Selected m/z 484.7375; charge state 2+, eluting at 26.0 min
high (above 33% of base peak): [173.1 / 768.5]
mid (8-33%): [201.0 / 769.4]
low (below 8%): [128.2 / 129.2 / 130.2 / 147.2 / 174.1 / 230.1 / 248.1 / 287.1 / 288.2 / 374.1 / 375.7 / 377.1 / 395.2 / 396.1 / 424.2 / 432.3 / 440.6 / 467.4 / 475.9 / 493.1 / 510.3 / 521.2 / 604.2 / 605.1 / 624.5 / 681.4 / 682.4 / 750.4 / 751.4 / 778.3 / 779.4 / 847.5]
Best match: SLSGNDFTK
Probability correct: 0.99
Next best: none
Theoretical neutral mass: 967.4611 Da
Error: -0.6 ppm
Cleavages seen: 7 of 8
Protein: DUF305 domain-containing protein (BK022_13360, A0A1S1P4R1)
Protein positions: 119-127
Residues whose order the peaks leave open: S1-L2
Annotated peaks:
147.2,y1
248.1,y2
395.2,y3
510.3,y4
624.5,y5
681.4,y6
768.5,y7
201.0,b2
129.2,y1-H2O
375.7,y7-H2O²⁺
173.1,a2
475.9,precursor-H2O²⁺
396.1,y3+i
682.4,y6+i
769.4,y7+i

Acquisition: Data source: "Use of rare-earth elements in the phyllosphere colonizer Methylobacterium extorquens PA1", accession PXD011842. organism=Methylorubrum extorquens PA1. Recorded for this sample: strain: PA1; material: bacterial cells; setting: in planta (Arabidopsis thaliana phyllosphere). The protease here was trypsin. Instrument = Orbitrap Fusion; fragmentation = HCD. Fragment tolerance: 0.5 m/z.